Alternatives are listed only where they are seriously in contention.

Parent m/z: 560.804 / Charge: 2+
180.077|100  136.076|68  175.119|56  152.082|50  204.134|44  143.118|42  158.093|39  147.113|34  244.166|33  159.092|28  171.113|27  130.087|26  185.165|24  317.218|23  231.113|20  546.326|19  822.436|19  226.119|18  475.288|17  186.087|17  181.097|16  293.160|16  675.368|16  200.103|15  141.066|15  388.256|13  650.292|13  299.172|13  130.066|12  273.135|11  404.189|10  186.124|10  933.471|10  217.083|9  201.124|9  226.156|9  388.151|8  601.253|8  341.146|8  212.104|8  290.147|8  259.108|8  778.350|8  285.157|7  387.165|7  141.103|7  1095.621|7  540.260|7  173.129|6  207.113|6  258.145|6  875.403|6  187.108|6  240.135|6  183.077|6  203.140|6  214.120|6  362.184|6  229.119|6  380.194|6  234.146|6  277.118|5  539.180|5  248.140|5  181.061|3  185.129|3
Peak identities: y1 +K 147.113; y2 +G 204.134; y3 +L 317.218; y4 +A 388.256; y5 +S 475.288; y6 +A 546.326; y7 +E 675.368; y8 +F 822.436; b2 +VA 171.113; b3 +Q 299.172; y1-NH3 130.087; y2-H2O 186.124; y2-NH3 187.108; y9-NH3 933.471; a2 143.118
What it could be:
* VAQFEASALGK 99%
Modifications: none; Chemical formula: C50H81N13O16; Theoretical neutral mass: 1119.5924 Da; Backbone bonds with an ion: 9 of 10; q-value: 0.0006; Observed mass: 1119.593 Da; Peptide ends: one end was not made by the enzyme

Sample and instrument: Organism of origin: Equus caballus. Peptides were produced with trypsin as the protease. The spectra were recorded on Q Exactive.